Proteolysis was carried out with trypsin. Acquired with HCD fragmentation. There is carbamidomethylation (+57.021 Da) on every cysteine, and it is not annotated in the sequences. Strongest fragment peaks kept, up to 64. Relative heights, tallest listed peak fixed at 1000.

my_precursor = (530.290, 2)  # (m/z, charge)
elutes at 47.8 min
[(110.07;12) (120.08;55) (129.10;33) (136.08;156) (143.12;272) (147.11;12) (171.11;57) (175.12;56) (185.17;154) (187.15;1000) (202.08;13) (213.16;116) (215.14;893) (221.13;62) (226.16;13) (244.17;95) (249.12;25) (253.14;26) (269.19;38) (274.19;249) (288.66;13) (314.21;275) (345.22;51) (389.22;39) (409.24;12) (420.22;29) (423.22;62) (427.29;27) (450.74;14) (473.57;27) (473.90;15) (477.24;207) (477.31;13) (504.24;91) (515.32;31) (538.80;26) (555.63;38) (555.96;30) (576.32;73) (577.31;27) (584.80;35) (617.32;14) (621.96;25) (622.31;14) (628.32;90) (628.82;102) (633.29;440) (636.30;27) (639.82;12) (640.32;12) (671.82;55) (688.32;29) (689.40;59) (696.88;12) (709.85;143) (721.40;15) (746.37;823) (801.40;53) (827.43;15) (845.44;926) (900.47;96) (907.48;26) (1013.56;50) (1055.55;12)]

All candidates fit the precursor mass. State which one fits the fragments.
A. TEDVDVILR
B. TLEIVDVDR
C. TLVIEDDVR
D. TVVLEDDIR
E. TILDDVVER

Option C. Per candidate, the matched b and y ions number 1 for A, 6 for B, 11 for C, 1 for D and 5 for E.

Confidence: 0.99
Interpreted peaks: a2 = 187.15, y7 = 845.44, b2 = 215.14, y6 = 746.37, y5 = 633.29, b3 = 314.21, y2 = 274.19, internal LV-28 = 185.17, internal LV = 213.16, y4 = 504.24, y7(2+) = 423.22, y1 = 175.12, y3 = 389.22, b4 = 427.29, y7-18 = 827.43